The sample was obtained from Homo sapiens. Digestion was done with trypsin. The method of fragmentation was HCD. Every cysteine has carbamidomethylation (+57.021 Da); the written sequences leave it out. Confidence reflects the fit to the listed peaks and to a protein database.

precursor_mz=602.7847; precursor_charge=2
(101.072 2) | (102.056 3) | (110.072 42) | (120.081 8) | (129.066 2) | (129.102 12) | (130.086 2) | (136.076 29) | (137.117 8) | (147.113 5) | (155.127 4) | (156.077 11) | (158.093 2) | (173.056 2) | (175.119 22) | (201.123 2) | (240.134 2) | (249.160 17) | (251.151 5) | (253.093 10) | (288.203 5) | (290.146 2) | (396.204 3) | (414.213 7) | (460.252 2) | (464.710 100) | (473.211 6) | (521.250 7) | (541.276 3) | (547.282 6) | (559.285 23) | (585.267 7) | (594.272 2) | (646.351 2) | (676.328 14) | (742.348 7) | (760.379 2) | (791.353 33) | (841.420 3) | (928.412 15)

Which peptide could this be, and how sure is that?
YLHDESGLN[Deamidated]R [0.99]

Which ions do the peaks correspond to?
imm(E) (102.056), imm(H) (110.072), imm(Y) (136.076), y_1-NH3+ (158.093), y_1+ (175.119), a_2+ (249.160), internal LH (251.151), internal HD (253.093), y_2+ (290.146), b_3-H2O+ (396.204), b_3+ (414.213), y_4+ (460.252), y_8++ (464.710), y_9++ (521.250), y_5+ (547.282), precursor-NH3++ (594.272), y_6+ (676.328), y_7+ (791.353), y_8+ (928.412)

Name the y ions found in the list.
y1, y2, y4, y5, y6, y7, y8 and y9.

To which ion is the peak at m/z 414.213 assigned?
Ion: b_3+. m/z: 414.213. Corresponds to the first 3 residues (YLH), charge 1+.